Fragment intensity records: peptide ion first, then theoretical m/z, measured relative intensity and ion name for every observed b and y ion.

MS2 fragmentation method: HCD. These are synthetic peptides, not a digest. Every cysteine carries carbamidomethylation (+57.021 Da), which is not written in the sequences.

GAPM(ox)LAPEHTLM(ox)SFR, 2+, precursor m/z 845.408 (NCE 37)
175.119,16% [y1]
226.119,23% [b3]
322.187,10% [y2]
373.154,23% [b4]
409.219,16% [y3]
454.226,10% [y7^2]
486.238,16% [b5]
556.255,6% [y4]
557.275,10% [b6]
567.274,26% [y9^2]
602.793,10% [y10^2]
659.335,3% [y11^2]
669.339,6% [y5]
770.387,10% [y6]
781.379,10% [y13^2]
907.445,19% [y7]
1036.488,6% [y8]
1133.541,100% [y9]
1204.578,26% [y10]
1317.662,13% [y11]

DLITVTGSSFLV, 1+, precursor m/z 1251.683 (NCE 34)
229.118,83% [b2]
231.170,10% [y2]
342.202,73% [b3]
378.239,5% [y3]
443.250,100% [b4]
542.318,41% [b5]
643.366,51% [b6]
700.388,17% [b7]
710.372,15% [y7]
787.420,12% [b8]
809.440,2% [y8]
874.452,5% [b9]
1021.520,2% [b10]

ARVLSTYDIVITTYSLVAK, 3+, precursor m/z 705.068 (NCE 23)
147.113,4% [y1]
218.150,9% [y2]
317.218,9% [y3]
430.302,6% [y4]
440.298,5% [b4]
441.750,5% [y8^2]
453.738,20% [b8^2]
498.292,10% [y9^2]
510.280,42% [b9^2]
517.334,13% [y5]
527.330,2% [b5]
547.826,6% [y10^2]
559.814,58% [b10^2]
616.356,19% [b11^2]
628.378,3% [b6]
666.880,15% [b12^2]
680.398,34% [y6]
781.445,43% [y7]
791.441,4% [b7]
882.493,100% [y8]
906.468,50% [b8]
995.577,72% [y9]
1019.552,55% [b9]
1021.580,4% [y18^2]
1094.646,21% [y10]
1118.620,44% [b10]
1207.730,1% [y11]
1231.704,6% [b11]

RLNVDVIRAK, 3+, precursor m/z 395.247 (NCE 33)
147.113,33% [y1]
218.150,5% [y2]
270.192,18% [b2]
293.705,6% [y5^2]
374.251,19% [y3]
384.235,100% [b3]
483.304,26% [b4]
483.796,3% [b8^2]
487.335,65% [y4]
586.404,48% [y5]
598.331,64% [b5]
697.399,6% [b6]
701.430,39% [y6]

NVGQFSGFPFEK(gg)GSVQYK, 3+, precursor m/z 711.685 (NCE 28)
136.074,23% [Imm-Y]
147.113,14% [y1]
214.119,63% [b2]
271.140,10% [b3]
310.176,21% [y2]
399.199,7% [b4]
438.235,12% [y3]
462.251,7% [y7^2]
526.772,4% [y8^2]
537.303,6% [y4]
546.267,4% [b5]
600.306,4% [y9^2]
633.299,6% [b6]
648.833,100% [y10^2]
681.357,41% [y6]
690.321,4% [b7]
722.367,14% [y11^2]
750.878,14% [y12^2]
794.394,28% [y13^2]
837.389,10% [b8]
867.928,42% [y14^2]
923.495,27% [y7]
931.957,6% [y15^2]
960.468,75% [y16^2]
1052.537,18% [y8]
1199.605,8% [y9]
1296.658,93% [y10]
1443.727,6% [y11]
1500.748,9% [y12]
1587.780,6% [y13]

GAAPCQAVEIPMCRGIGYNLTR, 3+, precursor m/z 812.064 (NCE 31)
129.066,22% [b2]
175.119,11% [y1]
200.103,13% [b3]
297.156,3% [b4]
457.186,25% [b5]
585.245,2% [b6]
605.311,1% [y10^2]
656.282,3% [b7]
670.832,2% [y11^2]
719.358,77% [y12^2]
723.378,4% [y6]
775.900,52% [y13^2]
840.421,85% [y14^2]
889.956,76% [y15^2]
893.484,3% [y8]
925.474,100% [y16^2]
989.503,83% [y17^2]
1069.519,46% [y18^2]
1118.045,59% [y19^2]
1153.564,2% [y20^2]

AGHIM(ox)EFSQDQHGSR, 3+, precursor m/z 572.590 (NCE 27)
175.119,17% [y1]
228.619,25% [y4^2]
266.125,100% [b3]
292.649,25% [y5^2]
319.172,58% [y3]
350.162,17% [y6^2]
379.209,50% [b4]
445.197,8% [b8^2]
456.231,67% [y4]
457.707,25% [y8^2]
509.227,17% [b9^2]
526.244,17% [b5]
531.242,42% [y9^2]
566.740,17% [b10^2]
584.290,33% [y5]
595.763,33% [y10^2]
655.287,33% [b6]
669.281,92% [y11^2]
699.317,75% [y6]
725.823,100% [y12^2]
727.810,8% [b13^2]
802.355,33% [b7]
827.375,17% [y7]
889.387,17% [b8]
914.407,25% [y8]
1061.476,8% [y9]
1132.473,33% [b10]
1260.531,8% [b11]

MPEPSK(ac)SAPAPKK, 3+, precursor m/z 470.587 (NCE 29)
147.113,14% [y1]
229.101,4% [b2]
270.679,28% [y5^2]
275.208,4% [y2]
306.197,4% [y6^2]
356.670,3% [b6^2]
358.143,12% [b3]
372.261,50% [y3]
400.186,7% [b7^2]
434.766,1% [y8^2]
435.705,1% [b8^2]
443.298,9% [y4]
478.282,3% [y9^2]
526.809,41% [y10^2]
540.350,100% [y5]
542.228,6% [b5]
611.388,9% [y6]
639.856,30% [y12^2]
698.420,19% [y7]
712.333,10% [b6]
799.365,12% [b7]
870.403,4% [b8]
955.557,2% [y9]
1052.610,11% [y10]

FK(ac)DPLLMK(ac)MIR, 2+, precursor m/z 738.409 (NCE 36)
175.119,9% [y1]
288.203,2% [y2]
318.181,17% [b2]
419.243,4% [y3]
433.208,19% [b3]
522.309,1% [y8^2]
589.349,8% [y4]
720.390,20% [y5]
756.429,4% [b6]
833.474,22% [y6]
946.558,9% [y7]
1043.610,100% [y8]
1158.637,42% [y9]

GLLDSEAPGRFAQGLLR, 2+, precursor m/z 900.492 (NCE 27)
171.113,2% [b2]
175.119,12% [y1]
284.197,1% [b3]
288.203,2% [y2]
399.224,1% [b4]
458.309,1% [y4]
557.828,5% [y10^2]
586.367,1% [y5]
593.346,31% [y11^2]
615.298,1% [b6]
657.404,2% [y6]
657.867,1% [y12^2]
686.336,3% [b7]
700.352,2% [b14^2]
701.383,100% [y13^2]
756.894,3% [b15^2]
758.897,2% [y14^2]
804.473,2% [y7]
996.511,2% [b10]
1342.675,1% [b13]
1399.696,1% [b14]
1512.781,1% [b15]
1625.865,6% [b16]

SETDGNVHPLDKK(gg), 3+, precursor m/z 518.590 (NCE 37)
217.082,54% [b2]
261.156,27% [y1]
318.130,2% [b3]
357.711,7% [y5^2]
389.251,23% [y2]
426.240,10% [y6^2]
469.204,3% [b9^2]
475.775,2% [y7^2]
504.278,25% [y3]
532.796,7% [y8^2]
561.307,15% [y9^2]
617.362,13% [y4]
618.820,11% [y10^2]
669.344,15% [y11^2]
714.414,100% [y5]
851.473,17% [y6]
1121.606,2% [y9]

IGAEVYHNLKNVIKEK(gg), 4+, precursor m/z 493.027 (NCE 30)
171.113,16% [b2]
242.150,2% [b3]
261.156,26% [y1]
365.727,1% [y5^2]
371.193,2% [b4]
390.198,1% [y2]
422.748,2% [y6^2]
446.261,3% [y10^3]
470.261,3% [b5]
486.795,7% [y7^2]
499.259,1% [b9^2]
500.616,3% [y11^3]
518.293,43% [y3]
527.303,1% [b14^3]
533.639,10% [y12^3]
543.338,4% [y8^2]
563.306,2% [b10^2]
576.653,16% [y13^3]
600.332,39% [y14^3]
619.339,100% [y15^3]
620.328,23% [b11^2]
631.377,48% [y4]
668.888,38% [y10^2]
730.446,20% [y5]
750.420,66% [y11^2]
770.383,2% [b7]
799.954,43% [y12^2]
844.489,31% [y6]
864.476,33% [y13^2]
884.426,14% [b8]
972.584,5% [y7]
1085.668,3% [y8]
1199.711,3% [y9]

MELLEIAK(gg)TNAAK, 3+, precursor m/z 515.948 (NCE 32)
147.113,25% [y1]
218.150,20% [y2]
261.090,85% [b2]
289.187,11% [y3]
373.711,11% [y6^2]
374.174,43% [b3]
403.230,24% [y4]
409.230,22% [y7^2]
465.772,18% [y8^2]
487.258,14% [b4]
504.278,90% [y5]
521.784,6% [b8^2]
530.293,9% [y9^2]
572.308,1% [b9^2]
586.835,17% [y10^2]
616.301,20% [b5]
643.377,8% [y11^2]
707.899,3% [y12^2]
729.385,9% [b6]
746.416,64% [y6]
800.422,9% [b7]
817.453,100% [y7]
930.537,48% [y8]
1042.560,5% [b8]
1059.579,44% [y9]
1172.663,9% [y10]